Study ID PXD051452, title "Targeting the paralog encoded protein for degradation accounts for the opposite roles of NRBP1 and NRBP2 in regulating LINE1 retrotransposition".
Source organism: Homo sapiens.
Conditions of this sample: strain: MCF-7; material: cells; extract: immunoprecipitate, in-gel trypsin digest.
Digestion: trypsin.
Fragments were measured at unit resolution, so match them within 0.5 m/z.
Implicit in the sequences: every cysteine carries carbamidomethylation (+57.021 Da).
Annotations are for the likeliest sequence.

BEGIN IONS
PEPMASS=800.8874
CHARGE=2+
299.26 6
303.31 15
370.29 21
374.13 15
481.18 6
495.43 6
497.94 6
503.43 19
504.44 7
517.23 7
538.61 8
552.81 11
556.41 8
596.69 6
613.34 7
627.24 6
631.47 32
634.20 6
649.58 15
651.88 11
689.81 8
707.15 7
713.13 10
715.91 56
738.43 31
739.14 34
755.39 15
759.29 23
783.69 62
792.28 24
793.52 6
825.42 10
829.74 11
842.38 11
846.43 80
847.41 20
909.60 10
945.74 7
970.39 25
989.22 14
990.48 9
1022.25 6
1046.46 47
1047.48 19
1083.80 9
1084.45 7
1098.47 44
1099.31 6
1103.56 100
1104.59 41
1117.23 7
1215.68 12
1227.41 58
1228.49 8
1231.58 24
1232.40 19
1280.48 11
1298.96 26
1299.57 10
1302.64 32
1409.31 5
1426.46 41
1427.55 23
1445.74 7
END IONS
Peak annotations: {"303.31": "y2 +QR", "374.13": "y3 +A", "503.43": "y4 +E", "631.47": "y5 +Q", "759.29": "y6 +Q", "846.43": "y7 +S", "495.43": "y8^2+ +E(me)", "1046.46": "y9 +G", "1103.56": "y10 +G", "1231.58": "y11 +Q", "1302.64": "y12 +A", "651.88": "y12^2+", "715.91": "y13^2+ +Q", "299.26": "b3 +AVQ", "370.29": "b4 +A", "755.39": "b8", "842.38": "b9 +S", "970.39": "b10 +Q", "1098.47": "b11 +Q", "1227.41": "b12 +E", "1426.46": "b14 +AQ", "613.34": "y5-H2O", "481.18": "b5-NH3", "738.43": "b8-NH3", "825.42": "b9-NH3", "1280.48": "b13-H2O", "504.44": "y4 iso1", "847.41": "y7 iso1", "1047.48": "y9 iso1", "1099.31": "b11 iso1", "1104.59": "y10 iso1", "1228.49": "b12 iso1", "1232.40": "y11 iso1", "1427.55": "b14 iso1"}
Best match: AVQAQGGE(me)SQQEAQR
P(correct): 0.90
Calculated monoisotopic mass: 1599.7601 Da | Backbone bonds with an ion: 13 of 14 | Order taken from the database: A1-V2